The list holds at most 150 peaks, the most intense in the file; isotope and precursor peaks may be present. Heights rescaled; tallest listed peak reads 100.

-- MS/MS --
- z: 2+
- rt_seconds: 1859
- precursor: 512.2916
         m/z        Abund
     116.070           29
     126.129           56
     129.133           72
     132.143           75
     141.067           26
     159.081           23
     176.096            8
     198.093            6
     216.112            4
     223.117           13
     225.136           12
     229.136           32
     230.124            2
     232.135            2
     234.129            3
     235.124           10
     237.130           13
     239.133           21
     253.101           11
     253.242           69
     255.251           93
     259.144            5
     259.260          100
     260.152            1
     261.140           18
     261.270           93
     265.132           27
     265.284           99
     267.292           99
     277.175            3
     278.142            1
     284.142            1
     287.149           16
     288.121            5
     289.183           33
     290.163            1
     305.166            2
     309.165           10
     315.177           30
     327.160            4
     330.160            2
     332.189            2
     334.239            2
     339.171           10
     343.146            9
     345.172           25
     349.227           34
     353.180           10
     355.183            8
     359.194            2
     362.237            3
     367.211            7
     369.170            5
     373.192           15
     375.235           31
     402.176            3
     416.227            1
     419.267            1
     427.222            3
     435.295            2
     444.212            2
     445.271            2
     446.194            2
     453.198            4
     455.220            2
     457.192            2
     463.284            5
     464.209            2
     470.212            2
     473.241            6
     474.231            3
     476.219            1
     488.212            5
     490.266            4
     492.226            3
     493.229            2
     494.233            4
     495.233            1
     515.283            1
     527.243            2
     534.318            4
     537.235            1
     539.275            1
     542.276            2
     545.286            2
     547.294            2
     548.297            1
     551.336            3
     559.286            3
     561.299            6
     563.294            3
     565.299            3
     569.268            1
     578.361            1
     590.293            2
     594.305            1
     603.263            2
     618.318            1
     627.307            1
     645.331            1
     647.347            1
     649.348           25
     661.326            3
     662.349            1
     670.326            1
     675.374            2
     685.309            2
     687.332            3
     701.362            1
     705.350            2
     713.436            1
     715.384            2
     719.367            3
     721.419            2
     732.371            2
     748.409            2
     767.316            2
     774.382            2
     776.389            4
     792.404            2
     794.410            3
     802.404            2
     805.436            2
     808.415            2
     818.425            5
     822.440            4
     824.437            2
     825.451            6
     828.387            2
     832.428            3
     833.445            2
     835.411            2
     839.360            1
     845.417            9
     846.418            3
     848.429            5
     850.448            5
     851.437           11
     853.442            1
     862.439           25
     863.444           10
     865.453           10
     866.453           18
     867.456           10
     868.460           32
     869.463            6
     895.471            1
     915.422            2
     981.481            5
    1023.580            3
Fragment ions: y3 +VTR = 375.235 | y4 +D = 490.266 | y5 +A = 561.299 | y6 +T = 662.349 | b1 +(tmtpro)-G = 362.237 | b2 +T = 463.284 | b3 +A = 534.318 | b4 +D = 649.348 | y4-NH3 = 473.241 | b2-H2O = 445.271 | a1 = 334.239 | parent = 1023.580 | reporter = 126.129 | reporter = 129.133 | reporter = 132.143
Matches: {"(tmtpro)-GTADVTR": "highly likely, 90%"}
Chemical formula: C36[13C]7H75N11[15N]2O15; Mass error: +0.5 ppm; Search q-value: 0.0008; Measured neutral mass: 1022.569 Da; Order not fixed by the main ion series: V5-R7

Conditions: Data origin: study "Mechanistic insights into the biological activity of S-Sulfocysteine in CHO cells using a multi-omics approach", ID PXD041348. The sample under study is from Cricetulus griseus. The sample: run type: fraction series; strain: CHO-K1 GS; material: cells; extract: tryptic peptides, high pH reversed-phase fraction; fraction: fraction 1. Protease: trypsin. The measurements were made on timsTOF Pro.